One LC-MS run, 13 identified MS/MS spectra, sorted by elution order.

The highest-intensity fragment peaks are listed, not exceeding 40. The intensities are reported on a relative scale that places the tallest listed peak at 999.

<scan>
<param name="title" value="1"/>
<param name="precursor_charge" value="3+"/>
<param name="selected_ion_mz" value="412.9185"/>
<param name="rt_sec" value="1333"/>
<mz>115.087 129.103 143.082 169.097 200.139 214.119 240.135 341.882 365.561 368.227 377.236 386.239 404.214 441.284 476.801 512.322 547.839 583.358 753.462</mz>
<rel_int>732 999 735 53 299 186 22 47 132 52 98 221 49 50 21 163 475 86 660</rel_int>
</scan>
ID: AAAAAKPAAKPAAK [99%]
Error: -1.1 ppm; Order not shown by the fragments: P7-K10, P11-K14
Peak identities:
ion	m/z
a2	115.09
y1-H2O	129.10
b2	143.08
internal PA	169.10
y2-H2O	200.14
b3	214.12
internal PAA	240.14
y11+++	341.88
y12+++	365.56
y4-H2O	368.23
y8++	377.24
y4	386.24
y9++	441.28
y10++	476.80
y11++	512.32
y12++	547.84
y13++	583.36
y8	753.46

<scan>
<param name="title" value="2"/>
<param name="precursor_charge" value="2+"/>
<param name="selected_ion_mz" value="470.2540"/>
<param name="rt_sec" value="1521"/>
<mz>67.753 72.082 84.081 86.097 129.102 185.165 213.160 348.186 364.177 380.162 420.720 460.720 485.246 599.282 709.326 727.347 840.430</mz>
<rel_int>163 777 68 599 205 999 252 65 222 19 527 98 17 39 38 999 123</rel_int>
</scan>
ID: VLGANHGGSK [99%]
Error: +0.1 ppm; Order not shown by the fragments: G3-N5, G7-K10
Peak identities:
ion	m/z
imm V	72.08
imm K-NH3	84.08
imm L/I	86.10
y1-H2O	129.10
a2	185.17
b2	213.16
y4	348.19
y8++	364.18
y9++	420.72
y5	485.25
y8	727.35
y9	840.43

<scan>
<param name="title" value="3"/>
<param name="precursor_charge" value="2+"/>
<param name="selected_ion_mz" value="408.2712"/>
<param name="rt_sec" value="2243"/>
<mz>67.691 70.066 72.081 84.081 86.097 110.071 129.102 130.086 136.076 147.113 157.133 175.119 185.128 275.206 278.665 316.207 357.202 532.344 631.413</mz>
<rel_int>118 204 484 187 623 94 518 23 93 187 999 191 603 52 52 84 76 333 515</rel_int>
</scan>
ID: ALVSAVKK [95%]
Error: +0.3 ppm; Order not shown by the fragments: A1-L2, S4-V6
Peak identities:
ion	m/z
imm V	72.08
imm K-NH3	84.08
imm L/I	86.10
y1-H2O	129.10
y1-NH3	130.09
y1	147.11
a2	157.13
b2	185.13
y2	275.21
y6++	316.21
y5	532.34
y6	631.41

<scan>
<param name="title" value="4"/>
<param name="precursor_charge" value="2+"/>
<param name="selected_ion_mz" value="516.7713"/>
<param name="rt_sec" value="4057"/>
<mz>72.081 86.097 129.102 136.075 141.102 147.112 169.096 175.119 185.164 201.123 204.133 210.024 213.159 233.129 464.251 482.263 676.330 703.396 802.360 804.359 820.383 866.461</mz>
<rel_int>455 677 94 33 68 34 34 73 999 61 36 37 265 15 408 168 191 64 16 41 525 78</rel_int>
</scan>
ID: VIGSPDPYGK [99%]
Error: -0.7 ppm; Order not shown by the fragments: V1-I2, G3-S4, P5-D6, P7-Y8
Peak identities:
ion	m/z
imm V	72.08
imm L/I	86.10
y1-H2O	129.10
imm Y	136.08
y1	147.11
a2	185.16
y2	204.13
b2	213.16
y4	464.25
y6	676.33
y8	820.38

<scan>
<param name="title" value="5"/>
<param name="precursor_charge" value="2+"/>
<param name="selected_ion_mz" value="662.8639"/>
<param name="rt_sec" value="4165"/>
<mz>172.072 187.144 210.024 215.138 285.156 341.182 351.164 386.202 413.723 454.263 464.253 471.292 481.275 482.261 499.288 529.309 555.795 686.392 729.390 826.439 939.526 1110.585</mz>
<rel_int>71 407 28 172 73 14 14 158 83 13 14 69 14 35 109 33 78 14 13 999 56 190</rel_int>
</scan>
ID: TLGNLPAEERPK [90%]
Error: -1.1 ppm; Order not shown by the fragments: T1-L2, G3-N4, A7-E8, E9-K12
Peak identities:
ion	m/z
internal GN	172.07
a2	187.14
b2	215.14
internal LGN	285.16
b4	386.20
y7++	413.72
a5	471.29
b5-H2O	481.28
b5-NH3	482.26
b5	499.29
y4	529.31
y10++	555.80
y6	729.39
y7	826.44
y8	939.53
y10	1110.59

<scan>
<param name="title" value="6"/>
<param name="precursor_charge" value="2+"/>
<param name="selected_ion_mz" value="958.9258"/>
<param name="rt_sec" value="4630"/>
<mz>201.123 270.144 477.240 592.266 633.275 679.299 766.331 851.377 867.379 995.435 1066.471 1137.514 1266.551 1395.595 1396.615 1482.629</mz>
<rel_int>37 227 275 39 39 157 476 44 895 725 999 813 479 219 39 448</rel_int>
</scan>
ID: VTSFSEEAAQTSSDSNTR [99%]
Error: -1.3 ppm; Order not shown by the fragments: V1-T2, S3-F4, S15-R18
Peak identities:
ion	m/z
b2	201.12
b3-H2O	270.14
y4	477.24
y5	592.27
y6	679.30
y7	766.33
b8	851.38
y8	867.38
y9	995.44
y10	1066.47
y11	1137.51
y12	1266.55
y13	1395.60
y14	1482.63

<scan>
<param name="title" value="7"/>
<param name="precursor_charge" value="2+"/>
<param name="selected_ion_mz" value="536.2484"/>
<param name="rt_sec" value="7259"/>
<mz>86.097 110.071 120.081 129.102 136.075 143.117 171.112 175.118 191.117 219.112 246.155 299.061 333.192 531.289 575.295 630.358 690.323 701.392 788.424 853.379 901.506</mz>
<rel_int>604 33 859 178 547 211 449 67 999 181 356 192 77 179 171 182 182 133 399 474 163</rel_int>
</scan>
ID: AFYDGNAWK [99%]
Error: +0.1 ppm; Order not shown by the fragments: A1-F2, G5-A7, W8-K9
Peak identities:
ion	m/z
imm F	120.08
y1-H2O	129.10
imm Y	136.08
a2	191.12
b2	219.11
y2	333.19
y5	575.30
y6	690.32
y7	853.38

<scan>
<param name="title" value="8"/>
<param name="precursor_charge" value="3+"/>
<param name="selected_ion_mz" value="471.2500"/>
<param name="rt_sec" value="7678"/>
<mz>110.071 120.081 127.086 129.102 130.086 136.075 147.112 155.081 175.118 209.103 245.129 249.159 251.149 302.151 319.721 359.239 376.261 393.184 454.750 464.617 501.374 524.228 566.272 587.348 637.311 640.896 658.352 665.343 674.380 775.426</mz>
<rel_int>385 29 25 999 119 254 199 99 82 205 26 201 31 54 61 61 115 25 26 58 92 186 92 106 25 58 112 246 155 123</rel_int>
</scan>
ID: HAPSMLTSDLALR [95%]
Error: -0.5 ppm; Order not shown by the fragments: H1-A2, P3-S4, D9-L10, A11-L12
Peak identities:
ion	m/z
imm H	110.07
y1	175.12
b2	209.10
y3	359.24
b4	393.18
b5	524.23
y5	587.35
b6	637.31
y6	674.38
y7	775.43

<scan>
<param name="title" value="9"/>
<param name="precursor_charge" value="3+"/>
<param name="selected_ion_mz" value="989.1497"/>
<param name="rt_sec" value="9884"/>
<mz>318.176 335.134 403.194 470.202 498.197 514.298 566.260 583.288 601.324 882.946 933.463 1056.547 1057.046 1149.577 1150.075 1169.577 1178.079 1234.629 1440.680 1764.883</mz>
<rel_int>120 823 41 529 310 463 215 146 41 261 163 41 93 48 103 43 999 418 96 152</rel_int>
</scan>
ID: YGNYIGGEFVTPVKGQYFENTSPVNGK [90%]
Error: -0.7 ppm; Order not shown by the fragments: Y1-N3, G7-E8, F9-V10, P12-K14, G15-T21, P23-V24, N25-K27
Peak identities:
ion	m/z
y3	318.18
b3	335.13
a4	470.20
b4	498.20
y5	514.30
y6	601.32
y16++	882.95
y17++	933.46
y19++	1056.55
y19++ isotope	1057.05
y21++	1149.58
y21++ isotope	1150.08
y22-NH3++	1169.58
y22++	1178.08
y23++	1234.63
y13	1440.68
y16	1764.88

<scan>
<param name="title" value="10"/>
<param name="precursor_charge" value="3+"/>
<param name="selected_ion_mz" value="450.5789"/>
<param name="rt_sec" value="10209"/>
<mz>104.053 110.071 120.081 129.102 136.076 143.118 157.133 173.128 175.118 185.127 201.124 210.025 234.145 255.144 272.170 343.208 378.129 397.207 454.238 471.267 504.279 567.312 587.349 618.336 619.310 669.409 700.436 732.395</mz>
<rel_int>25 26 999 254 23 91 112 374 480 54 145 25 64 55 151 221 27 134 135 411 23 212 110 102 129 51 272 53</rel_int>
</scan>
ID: LKFDDLFQAPR [99%]
Error: +0.7 ppm; Order not shown by the fragments: L1-D4
Peak identities:
ion	m/z
imm F	120.08
y1	175.12
y2-NH3	255.14
y2	272.17
y3	343.21
internal FDD	378.13
y4-NH3	454.24
y4	471.27
b4	504.28
y5	618.34
b5	619.31
b6	732.40

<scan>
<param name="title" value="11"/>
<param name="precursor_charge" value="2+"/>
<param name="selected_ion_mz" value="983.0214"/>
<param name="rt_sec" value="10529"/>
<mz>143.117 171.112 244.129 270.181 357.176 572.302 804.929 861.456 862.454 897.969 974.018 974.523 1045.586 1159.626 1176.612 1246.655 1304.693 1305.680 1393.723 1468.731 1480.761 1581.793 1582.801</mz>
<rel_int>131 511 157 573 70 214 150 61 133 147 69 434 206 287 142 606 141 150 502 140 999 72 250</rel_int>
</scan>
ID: GLADKSFSSEELTGALLAR [90%]
Error: +3.4 ppm; Order not shown by the fragments: G1-L2, A3-D4, S9-R19
Peak identities:
ion	m/z
a2	143.12
b2	171.11
internal DK	244.13
b4	357.18
b6	572.30
y15++	804.93
y17++	897.97
precursor-H2O++	974.02
y11	1159.63
y12	1246.66
y13	1393.72
y14	1480.76

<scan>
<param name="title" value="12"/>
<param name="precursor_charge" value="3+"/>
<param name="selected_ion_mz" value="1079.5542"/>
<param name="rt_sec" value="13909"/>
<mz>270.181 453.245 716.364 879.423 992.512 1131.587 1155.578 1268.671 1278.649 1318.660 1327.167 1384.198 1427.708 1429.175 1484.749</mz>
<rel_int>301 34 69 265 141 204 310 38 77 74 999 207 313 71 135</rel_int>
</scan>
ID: GLVISNPPYGERLGDEASLLYLYQNLGER [90%]
Error: -3.3 ppm; Order not shown by the fragments: G1-V3, P8-L19, Q24-R29
Peak identities:
ion	m/z
b3	270.18
y6	716.36
y7	879.42
y8	992.51
y9	1155.58
y10	1268.67
y22++	1278.65
y23-NH3++	1318.66
y23++	1327.17
y24++	1384.20
y25++	1427.71

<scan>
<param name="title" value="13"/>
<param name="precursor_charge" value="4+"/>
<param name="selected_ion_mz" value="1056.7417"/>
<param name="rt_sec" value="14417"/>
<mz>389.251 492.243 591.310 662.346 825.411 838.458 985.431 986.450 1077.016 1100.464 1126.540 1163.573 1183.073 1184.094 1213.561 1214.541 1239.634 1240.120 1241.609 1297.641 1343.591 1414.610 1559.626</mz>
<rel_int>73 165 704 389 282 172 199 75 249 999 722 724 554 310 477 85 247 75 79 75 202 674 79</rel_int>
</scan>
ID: NGC(+57.02)ILHYQQNDAPLKDGDLVLIDAGC(+57.02)EIDC(+57.02)YASDITR at M+1 [90%]
Order not shown by the fragments: N1-Q8, Q9-D11, P13-L19, D23-A24, G25-E27, S33-D34, I35-R37
Peak identities:
ion	m/z
y3	389.25
y5	591.31
y6	662.35
y7	825.41
y8	985.43
b8	986.45
b19++	1077.02
y9	1100.46
b20++	1126.54
b21++	1183.07
y10	1213.56
b22++	1239.63
b11	1343.59
b12	1414.61
y13	1559.63

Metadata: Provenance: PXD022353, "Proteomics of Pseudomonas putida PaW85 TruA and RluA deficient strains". The specimen is from Pseudomonas putida KT2440. The sample: strain: PaW85 (KT2440 isogenic); material: whole cells; genotype: truA deletion; medium: M9 glucose + casamino acids; time: mid-log phase. The peptides come from proteins digested with trypsin. The instrument in this experiment was LTQ Orbitrap XL.